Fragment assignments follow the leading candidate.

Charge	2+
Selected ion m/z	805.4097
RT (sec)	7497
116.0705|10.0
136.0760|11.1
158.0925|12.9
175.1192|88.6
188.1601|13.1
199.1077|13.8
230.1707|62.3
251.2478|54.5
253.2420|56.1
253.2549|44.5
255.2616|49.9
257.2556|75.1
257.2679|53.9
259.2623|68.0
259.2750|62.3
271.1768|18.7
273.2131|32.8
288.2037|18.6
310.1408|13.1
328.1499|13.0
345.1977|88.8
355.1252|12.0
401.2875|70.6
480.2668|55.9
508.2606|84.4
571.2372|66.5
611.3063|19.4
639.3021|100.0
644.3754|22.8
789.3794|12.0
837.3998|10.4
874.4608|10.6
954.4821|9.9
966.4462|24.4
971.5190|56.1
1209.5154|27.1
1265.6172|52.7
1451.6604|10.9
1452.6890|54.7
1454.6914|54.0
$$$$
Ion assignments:
136.0760 → Imm-Y
158.0925 → y_1-NH3
175.1192 → y_1
199.1077 → internal-PT
230.1707 → intact tag
271.1768 → y_2-NH3
288.2037 → y_2
310.1408 → internal-PTE-H2O
328.1499 → internal-PTE
345.1977 → b_1
401.2875 → y_3
480.2668 → a_2
508.2606 → b_2
571.2372 → internal-PTEQD
611.3063 → a_3
639.3021 → b_3
644.3754 → y_5
837.3998 → b_5
874.4608 → y_7
954.4821 → y_8-NH3
966.4462 → b_6
971.5190 → y_8
1265.6172 → y_10
Top hit: (tmt)-DYMPTEQDILR
Confidence in the match: high
Could also be: none in contention
Mods: a TMT 6/10/11-plex tag on the N-terminus; Elemental formula: C67[13C]4H113N16[15N]O23S; Precursor error: +1.7 ppm; Matched intensity: 57%; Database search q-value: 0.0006; Protein: Guanine nucleotide-binding protein G(O) subunit alpha (MGAL_10B080115, A0A8B6BYM8); Position in protein: 160-170; Taxon: Mytilus galloprovincialis; Precursor neutral mass: 1608.805 Da; Stretches of unproven order: Q7-D8

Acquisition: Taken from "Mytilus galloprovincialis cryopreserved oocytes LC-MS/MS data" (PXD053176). The sample was sourced from Mytilus galloprovincialis. Protein digestion was performed with trypsin. The instrument used was LTQ Orbitrap Elite.